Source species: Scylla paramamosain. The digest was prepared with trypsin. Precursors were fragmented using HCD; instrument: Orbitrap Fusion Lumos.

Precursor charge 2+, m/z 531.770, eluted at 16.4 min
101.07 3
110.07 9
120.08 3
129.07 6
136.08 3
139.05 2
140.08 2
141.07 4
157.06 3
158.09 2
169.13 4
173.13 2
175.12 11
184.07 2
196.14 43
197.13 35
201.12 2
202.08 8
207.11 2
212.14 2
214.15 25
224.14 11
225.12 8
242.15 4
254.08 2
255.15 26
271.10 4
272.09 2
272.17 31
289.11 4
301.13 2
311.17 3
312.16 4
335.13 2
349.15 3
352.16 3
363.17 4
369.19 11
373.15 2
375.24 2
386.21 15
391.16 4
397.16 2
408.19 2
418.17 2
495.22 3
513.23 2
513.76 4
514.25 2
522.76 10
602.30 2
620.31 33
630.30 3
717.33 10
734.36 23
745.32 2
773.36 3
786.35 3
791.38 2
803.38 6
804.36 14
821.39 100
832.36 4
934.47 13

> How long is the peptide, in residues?
Residue count: 9.

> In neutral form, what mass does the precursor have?
Taking the proton mass 1.00728 off the m/z and then multiplying by 2 gives 1061.525 Da.

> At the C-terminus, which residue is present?
Arginine, symbol R.

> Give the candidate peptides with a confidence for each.
QLSNSFNPR
Posterior probability: 99%

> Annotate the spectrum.
101.07: a1 | 120.08: imm(F) | 158.09: y1-17 | 173.13: int LS-28 | 175.12: y1 | 184.07: int SN-18 | 201.12: int LS | 202.08: int SN | 214.15: a2 | 224.14: b2-18 | 225.12: b2-17 | 242.15: b2 | 255.15: y2-17 | 271.10: int SNS-18 | 272.17: y2 | 289.11: int SNS | 311.17: b3-18 | 312.16: b3-17 | 349.15: int NSF | 369.19: y3-17 | 386.21: y3 | 513.23: b5-17 | 522.76: p-18^2 | 602.30: y5-18 | 620.31: y5 | 717.33: y6-17 | 734.36: y6 | 773.36: b7-18 | 803.38: y7-18 | 804.36: y7-17 | 821.39: y7 | 934.47: y8